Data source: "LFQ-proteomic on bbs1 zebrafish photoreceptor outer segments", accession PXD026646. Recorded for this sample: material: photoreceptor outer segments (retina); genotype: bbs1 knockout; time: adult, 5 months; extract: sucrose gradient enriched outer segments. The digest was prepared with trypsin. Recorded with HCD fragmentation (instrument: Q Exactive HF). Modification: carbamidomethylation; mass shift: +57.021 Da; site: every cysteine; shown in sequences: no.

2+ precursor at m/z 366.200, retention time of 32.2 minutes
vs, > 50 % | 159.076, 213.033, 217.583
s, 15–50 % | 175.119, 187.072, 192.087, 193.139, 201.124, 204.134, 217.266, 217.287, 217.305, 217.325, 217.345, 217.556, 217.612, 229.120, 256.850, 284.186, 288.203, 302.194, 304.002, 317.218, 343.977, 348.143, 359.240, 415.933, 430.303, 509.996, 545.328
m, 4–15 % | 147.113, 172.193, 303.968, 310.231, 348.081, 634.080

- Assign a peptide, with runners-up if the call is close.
  - DADILGK [0.95]

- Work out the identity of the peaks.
  147.113 → y1
204.134 → y2
317.218 → y3
430.303 → y4
545.328 → y5
187.072 → b2
159.076 → a2

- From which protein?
  10 kDa heat shock protein, mitochondrial (hspe1, Q6IQI7), residues 91 to 97.

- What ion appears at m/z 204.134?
  m/z 204.134 is due to y2, that is, the last 2 residues (GK), charge 1+.

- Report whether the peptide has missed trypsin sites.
  Zero missed sites.

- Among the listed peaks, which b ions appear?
  b2.